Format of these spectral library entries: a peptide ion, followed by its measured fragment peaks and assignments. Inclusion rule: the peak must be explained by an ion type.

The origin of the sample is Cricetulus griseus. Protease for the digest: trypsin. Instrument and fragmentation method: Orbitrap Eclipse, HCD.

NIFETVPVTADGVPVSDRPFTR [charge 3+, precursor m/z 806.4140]
- 169.135=4.0 <int VP-CO>
- 175.119=5.9 <y1>
- 197.127=2.6 <int VP>
- 200.139=45.5 <a2>
- 228.134=16.1 <b2>
- 277.119=5.4 <int FE>
- 360.153=8.6 <int FET-H2O>
- 375.202=8.5 <b3>
- 378.167=7.4 <int FET>
- 520.287=2.8 <y4>
- 537.785=2.9 <y9²⁺>
- 587.286=8.5 <b5-H2O>
- 615.833=30.0 <y11²⁺>
- 676.388=12.7 <y5>
- 686.348=6.4 <b6-H2O>
- 704.355=3.0 <b6>
- 808.931=3.7 <y15²⁺>
- 848.941=5.8 <y16-NH3²⁺>
- 857.449=100.0 <y16²⁺>
- 906.982=11.8 <y17²⁺>
- 957.500=19.5 <y18²⁺>
- 1022.035=13.2 <y19²⁺>
- 1022.529=18.3 <y19²⁺ 13C>
- 1057.539=3.8 <y9-NH3>
- 1074.564=4.8 <y9>
- 1095.570=36.5 <y20²⁺>
Reliability: high, 99%

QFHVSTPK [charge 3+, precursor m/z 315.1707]
- 110.071=22.9 <imm(H)>
- 120.081=9.0 <imm(F)>
- 122.586=6.0 <y2²⁺>
- 129.102=100.0 <y1-H2O>
- 130.086=13.7 <y1-NH3>
- 147.112=31.8 <y1>
- 226.154=18.2 <y2-H2O>
- 244.165=80.3 <y2>
- 334.690=5.7 <y6²⁺>
- 395.184=7.0 <b3-H2O>
- 396.166=18.8 <b3-NH3>
- 432.241=7.2 <y4>
- 495.238=7.3 <b4-NH3>
- 531.315=5.4 <y5>
Reliability: high, 99%

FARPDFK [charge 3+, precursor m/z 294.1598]
- 120.080=100.0 <imm(F)>
- 129.102=18.7 <y1-H2O>
- 130.086=7.9 <y1-NH3>
- 147.112=16.6 <y1>
- 191.118=2.3 <a2>
- 213.088=1.5 <int PD>
- 228.146=3.5 <int AR>
- 276.171=2.6 <y2-H2O>
- 331.685=2.2 <y5²⁺>
- 367.203=20.3 <y6²⁺>
- 369.188=3.1 <int RPD>
- 440.224=38.9 <int ARPD>
- 506.258=1.9 <y4>
- 587.293=6.8 <b5>
Reliability: high, 99%